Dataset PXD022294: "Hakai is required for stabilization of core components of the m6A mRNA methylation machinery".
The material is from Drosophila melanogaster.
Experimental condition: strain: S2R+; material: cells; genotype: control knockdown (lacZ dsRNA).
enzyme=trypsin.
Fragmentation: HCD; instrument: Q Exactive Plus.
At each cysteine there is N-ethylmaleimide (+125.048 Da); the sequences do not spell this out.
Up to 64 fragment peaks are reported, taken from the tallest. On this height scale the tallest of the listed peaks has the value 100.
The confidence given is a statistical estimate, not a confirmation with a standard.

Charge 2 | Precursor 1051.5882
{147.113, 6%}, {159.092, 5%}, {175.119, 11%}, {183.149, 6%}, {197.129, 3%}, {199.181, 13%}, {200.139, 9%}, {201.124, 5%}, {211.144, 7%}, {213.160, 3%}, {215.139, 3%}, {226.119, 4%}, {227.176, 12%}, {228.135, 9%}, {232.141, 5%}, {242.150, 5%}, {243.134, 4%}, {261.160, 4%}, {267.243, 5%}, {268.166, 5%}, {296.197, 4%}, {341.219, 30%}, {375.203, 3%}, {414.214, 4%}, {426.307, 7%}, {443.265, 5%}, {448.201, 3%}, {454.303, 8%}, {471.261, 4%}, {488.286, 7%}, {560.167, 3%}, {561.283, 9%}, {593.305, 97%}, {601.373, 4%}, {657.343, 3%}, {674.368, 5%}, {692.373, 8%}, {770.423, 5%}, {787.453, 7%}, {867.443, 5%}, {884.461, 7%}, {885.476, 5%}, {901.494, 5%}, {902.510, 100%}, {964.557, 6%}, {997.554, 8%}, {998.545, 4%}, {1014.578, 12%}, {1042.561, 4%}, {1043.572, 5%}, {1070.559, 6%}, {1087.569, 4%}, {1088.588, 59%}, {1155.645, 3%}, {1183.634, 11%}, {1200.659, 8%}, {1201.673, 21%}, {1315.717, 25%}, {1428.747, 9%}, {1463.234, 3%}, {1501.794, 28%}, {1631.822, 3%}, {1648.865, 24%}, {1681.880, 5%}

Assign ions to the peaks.
159.09: immonium W, 175.12: y1, 183.15: int(PL-CO), 197.13: int(VP), 199.18: a2, 200.14: int(LN-CO), 211.14: int(PL), 213.16: int(LV), 227.18: b2, 228.14: int(LN), 232.14: y2, 261.16: int(IF), 341.22: b3, 375.20: int(NIF), 414.21: int(WNL), 426.31: a4, 448.20: int(FWN), 454.30: b4, 488.29: int(LNIF), 561.28: int(NIFW), 593.31: y5, 601.37: b5, 674.37: y6-H2O, 692.37: y6, 770.42: b6-NH3, 787.45: b6, 884.46: b7-NH3, 885.48: y8-NH3, 901.49: b7, 902.51: y8, 997.55: b8-NH3, 1014.58: b8, 1088.59: y9, 1183.63: b9-NH3, 1200.66: b9, 1201.67: y10, 1315.72: y11, 1501.79: y12, 1648.87: y13

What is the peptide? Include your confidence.
LLNIFWNLWPLVPTYGR
Confidence: 90%
Other contenders: none close

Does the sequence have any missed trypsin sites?
Missed sites: 0.